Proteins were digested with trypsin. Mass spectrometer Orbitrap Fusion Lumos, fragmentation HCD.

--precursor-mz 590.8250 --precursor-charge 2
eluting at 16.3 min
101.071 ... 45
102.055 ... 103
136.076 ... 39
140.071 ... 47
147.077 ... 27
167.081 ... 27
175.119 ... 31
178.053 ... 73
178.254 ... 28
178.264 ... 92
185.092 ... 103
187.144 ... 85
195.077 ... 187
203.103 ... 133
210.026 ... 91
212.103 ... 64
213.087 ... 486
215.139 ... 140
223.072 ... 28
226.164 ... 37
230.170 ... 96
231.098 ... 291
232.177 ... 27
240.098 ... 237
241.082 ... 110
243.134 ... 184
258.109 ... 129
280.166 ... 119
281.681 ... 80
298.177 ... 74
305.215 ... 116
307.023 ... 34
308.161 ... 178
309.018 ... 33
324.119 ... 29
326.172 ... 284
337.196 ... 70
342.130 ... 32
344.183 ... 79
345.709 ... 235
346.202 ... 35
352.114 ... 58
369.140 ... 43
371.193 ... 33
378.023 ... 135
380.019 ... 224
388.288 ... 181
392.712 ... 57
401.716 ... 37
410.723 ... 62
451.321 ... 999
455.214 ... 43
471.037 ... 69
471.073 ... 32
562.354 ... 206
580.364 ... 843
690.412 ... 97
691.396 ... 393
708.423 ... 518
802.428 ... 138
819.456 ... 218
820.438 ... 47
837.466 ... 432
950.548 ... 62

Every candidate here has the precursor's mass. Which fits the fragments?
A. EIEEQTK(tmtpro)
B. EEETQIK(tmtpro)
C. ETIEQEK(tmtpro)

The answer is C.

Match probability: 0.99
Annotated peaks: {"451.321": "y1+", "580.364": "y2+", "708.423": "y3+", "837.466": "y4+", "950.548": "y5+", "231.098": "b2+", "344.183": "b3+", "562.354": "y2-H2O+", "690.412": "y3-H2O+", "691.396": "y3-NH3+", "819.456": "y4-H2O+", "820.438": "y4-NH3+", "410.723": "y4-NH3++", "213.087": "b2-H2O+", "326.172": "b3-H2O+", "455.214": "b4-H2O+", "102.055": "a1+", "203.103": "a2+", "187.144": "int TI-CO", "215.139": "int TI", "240.098": "int EQ-H2O", "243.134": "int IE", "258.109": "int EQ", "371.193": "int IEQ", "101.071": "imm Q", "305.215": "intact tag"}